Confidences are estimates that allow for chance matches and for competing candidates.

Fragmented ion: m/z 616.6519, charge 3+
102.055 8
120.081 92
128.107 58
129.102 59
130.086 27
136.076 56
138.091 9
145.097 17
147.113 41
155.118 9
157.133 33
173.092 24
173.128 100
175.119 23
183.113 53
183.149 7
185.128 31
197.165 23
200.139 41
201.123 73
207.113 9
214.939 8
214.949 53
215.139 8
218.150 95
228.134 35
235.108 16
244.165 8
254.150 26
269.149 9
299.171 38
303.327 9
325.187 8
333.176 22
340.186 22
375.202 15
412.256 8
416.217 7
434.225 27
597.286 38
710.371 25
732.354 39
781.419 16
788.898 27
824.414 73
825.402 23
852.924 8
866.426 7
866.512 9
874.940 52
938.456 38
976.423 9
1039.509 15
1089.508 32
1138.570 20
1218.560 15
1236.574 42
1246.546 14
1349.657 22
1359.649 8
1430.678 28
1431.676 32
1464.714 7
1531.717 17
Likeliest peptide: VTALNLFLEDLYTDAK with a sodium ion in place of a proton (+21.982 Da); the site is not settled
ID confidence: good
Next best: none close
Labelled peaks: 147.113 -> y1, 218.150 -> y2, 333.176 -> y3, 434.225 -> y4, 597.286 -> y5, 710.371 -> y6, 825.402 -> y7, 976.423 -> y8, 1089.508 -> y9, 1236.574 -> y10, 1349.657 -> y11, 732.354 -> y12++, 788.898 -> y13++, 824.414 -> y14++, 874.940 -> y15++, 201.123 -> b2, 1138.570 -> b10, 129.102 -> y1-H2O, 130.086 -> y1-NH3, 200.139 -> y2-H2O, 416.217 -> y4-H2O, 1218.560 -> y10-H2O, 866.426 -> y15-NH3++, 183.113 -> b2-H2O, 254.150 -> b3-H2O, 173.128 -> a2, 244.165 -> a3, 145.097 -> TA-CO internal, 157.133 -> AL-CO internal, 173.092 -> TA internal, 185.128 -> AL internal, 228.134 -> LN internal, 299.171 -> ALN internal, 375.202 -> NLF internal, 412.256 -> ALNL internal, 120.081 -> imm F, 136.076 -> imm Y

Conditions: Experimental condition: organism: microbial mat metagenome (Epsilon- and Gammaproteobacteria); material: filamentous microbial biofilm; setting: shallow-water marine gas vent, about 3 m depth; extract: total protein, Laemmli buffer and urea, in-gel trypsin digest; method: label-free nanoLC-MS/MS, C18, Q Exactive HF, data-dependent acquisition. The protease here was trypsin.